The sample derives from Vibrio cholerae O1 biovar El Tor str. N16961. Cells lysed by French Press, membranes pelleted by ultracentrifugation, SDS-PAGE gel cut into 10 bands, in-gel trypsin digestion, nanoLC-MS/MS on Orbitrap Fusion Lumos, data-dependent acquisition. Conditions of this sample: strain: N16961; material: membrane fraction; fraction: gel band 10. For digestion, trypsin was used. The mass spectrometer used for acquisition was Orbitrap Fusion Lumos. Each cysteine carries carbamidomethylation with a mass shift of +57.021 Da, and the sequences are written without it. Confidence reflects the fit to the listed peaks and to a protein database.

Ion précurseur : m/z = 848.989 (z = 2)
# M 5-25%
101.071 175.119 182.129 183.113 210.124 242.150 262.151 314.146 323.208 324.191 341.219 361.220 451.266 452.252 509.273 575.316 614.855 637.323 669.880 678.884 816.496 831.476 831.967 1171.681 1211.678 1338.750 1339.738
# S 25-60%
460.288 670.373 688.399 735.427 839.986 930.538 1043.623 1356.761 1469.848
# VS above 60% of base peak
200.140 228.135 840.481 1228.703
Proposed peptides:
* QVIQGQLNKLDVVSR: near certain, 99%
Calculated monoisotopic mass: 1695.9632 Da; Matched intensity: 94%; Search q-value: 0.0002; Taxon: Vibrio cholerae; Measured neutral mass: 1695.963 Da; Order taken from the database: Q1-V2
Marked peaks:
| m/z | ion |
|---|---|
| 175.12 | y1 |
| 262.15 | y2 |
| 361.22 | y3 |
| 460.29 | y4 |
| 575.32 | y5 |
| 688.40 | y6 |
| 816.50 | y7 |
| 930.54 | y8 |
| 1043.62 | y9 |
| 1171.68 | y10 |
| 1228.70 | y11 |
| 614.86 | y11^2 |
| 1356.76 | y12 |
| 678.88 | y12^2 |
| 1469.85 | y13 |
| 735.43 | y13^2 |
| 228.14 | b2 |
| 341.22 | b3 |
| 1211.68 | y11-17 |
| 1338.75 | y12-18 |
| 1339.74 | y12-17 |
| 669.88 | y12-18^2 |
| 670.37 | y12-17^2 |
| 210.12 | b2-18 |
| 323.21 | b3-18 |
| 324.19 | b3-17 |
| 451.27 | b4-18 |
| 452.25 | b4-17 |
| 509.27 | b5-17 |
| 101.07 | a1 |
| 200.14 | a2 |
| 839.99 | prec-18^2 |
| 840.48 | prec-17^2 |
| 242.15 | IQ internal |
| 314.15 | QGQ internal |